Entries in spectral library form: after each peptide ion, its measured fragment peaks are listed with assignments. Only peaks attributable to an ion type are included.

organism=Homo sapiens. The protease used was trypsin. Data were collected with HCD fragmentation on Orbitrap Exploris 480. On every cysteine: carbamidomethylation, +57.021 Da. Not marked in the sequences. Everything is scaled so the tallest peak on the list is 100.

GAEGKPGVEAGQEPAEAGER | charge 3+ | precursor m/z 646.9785
169.097	5	internal PA
175.119	6	y1
186.088	8	internal GQ
186.124	11	internal GK
257.125	4	internal AGQ
258.108	7	b3
315.127	5	b4
361.183	6	y3
365.180	32	y7^2
383.193	5	internal PGVE
432.220	13	y4
443.225	4	b5
561.264	10	y5
632.300	12	y6
696.370	8	b8
729.353	100	y7
825.410	14	b9
840.389	4	y8-H2O
841.399	4	y8-H2O iso1
858.396	20	y8
896.448	9	b10
953.469	13	b11
1043.474	6	y10
1081.526	7	b12
1210.574	10	b13
Estimated probability: 99%

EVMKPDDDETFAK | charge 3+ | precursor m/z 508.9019
183.113	100	y3^2
201.124	38	a2
211.109	11	b2-H2O
213.088	10	internal PD
218.150	32	y2
260.143	30	internal MK
328.114	13	internal PDD
365.218	21	y3
443.141	18	internal PDDD
466.266	37	y4
519.225	25	y9^2
577.296	12	y5-H2O
583.273	21	y10^2
595.309	19	y5
710.335	14	y6
797.349	9	b7-H2O
825.363	12	y7
912.376	16	b8-H2O
940.388	18	y8
1019.429	18	y9-H2O
1037.443	84	y9
Estimated probability: 99%

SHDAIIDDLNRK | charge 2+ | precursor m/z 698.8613
147.113	9	y1
197.104	15	a2
225.099	100	b2
322.115	9	b3-H2O
340.125	46	b3
411.163	49	b4
496.251	11	a5
524.247	36	b5
530.345	17	y4
637.333	9	b6
645.368	23	y5
655.346	16	y11^2
689.855	14	precursor-H2O^2
690.351	15	precursor-NH3^2
752.357	6	b7
760.396	27	y6
873.477	74	y7
986.563	34	y8
1057.601	43	y9
1172.627	86	y10
Estimated probability: 99%

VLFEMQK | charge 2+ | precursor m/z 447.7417
102.055	9	Imm-E
104.053	14	Imm-M
120.081	36	Imm-F
129.102	25	y1-H2O
130.086	9	y1-NH3
147.113	21	y1
185.165	100	a2
213.160	30	b2
258.145	13	y2-NH3
275.171	13	y2
277.119	18	internal FE
406.212	20	y3
489.269	12	b4
535.255	17	y4
682.324	94	y5
795.405	30	y6
Estimated probability: 99%